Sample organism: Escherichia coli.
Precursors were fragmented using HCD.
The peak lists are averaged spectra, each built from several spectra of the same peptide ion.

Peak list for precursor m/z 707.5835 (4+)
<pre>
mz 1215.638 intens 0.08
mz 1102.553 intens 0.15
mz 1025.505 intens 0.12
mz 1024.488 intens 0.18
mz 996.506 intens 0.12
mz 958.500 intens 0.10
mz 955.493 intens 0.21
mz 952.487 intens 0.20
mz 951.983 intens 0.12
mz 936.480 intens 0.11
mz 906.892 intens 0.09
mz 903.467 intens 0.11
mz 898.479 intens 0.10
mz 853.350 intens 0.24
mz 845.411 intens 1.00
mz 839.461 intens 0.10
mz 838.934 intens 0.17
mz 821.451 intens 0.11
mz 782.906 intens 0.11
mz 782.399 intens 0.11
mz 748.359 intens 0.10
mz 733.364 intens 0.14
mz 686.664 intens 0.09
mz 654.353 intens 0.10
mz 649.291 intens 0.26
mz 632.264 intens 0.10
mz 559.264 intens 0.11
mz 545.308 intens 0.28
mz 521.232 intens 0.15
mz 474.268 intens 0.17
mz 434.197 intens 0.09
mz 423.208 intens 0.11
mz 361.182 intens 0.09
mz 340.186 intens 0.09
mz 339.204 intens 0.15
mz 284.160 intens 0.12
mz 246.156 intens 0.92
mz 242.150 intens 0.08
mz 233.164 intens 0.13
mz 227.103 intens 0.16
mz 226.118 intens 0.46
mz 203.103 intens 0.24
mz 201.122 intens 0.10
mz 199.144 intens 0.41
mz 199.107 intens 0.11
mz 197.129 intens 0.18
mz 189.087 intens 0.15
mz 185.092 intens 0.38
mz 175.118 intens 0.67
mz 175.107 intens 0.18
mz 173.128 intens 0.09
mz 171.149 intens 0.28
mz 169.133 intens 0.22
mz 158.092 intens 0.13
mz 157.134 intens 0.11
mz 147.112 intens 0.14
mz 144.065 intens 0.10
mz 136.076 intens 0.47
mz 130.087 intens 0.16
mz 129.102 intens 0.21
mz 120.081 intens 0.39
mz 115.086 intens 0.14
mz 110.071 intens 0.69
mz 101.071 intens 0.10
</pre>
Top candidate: TTVPQIFIDAQHIGGC[Carbamidomethyl]DDLYALDAR, carrying a potassium ion in place of a proton (+37.956 Da) at an undetermined site
Match probability: 0.90
Species: Escherichia coli
Matched peaks: {"imm(Q)": 101.071, "imm(H)": 110.071, "imm(F)": 120.081, "imm(Y)": 136.076, "y1-NH3": 158.092, "a2": 175.107, "y1": 175.118, "b2-H2O": 185.092, "b2": 203.103, "y2": 246.156, "b3-H2O": 284.160, "PQI internal": 339.204, "y3": 361.182, "y4": 474.268, "y5": 545.308, "y7": 821.451, "y8": 936.480}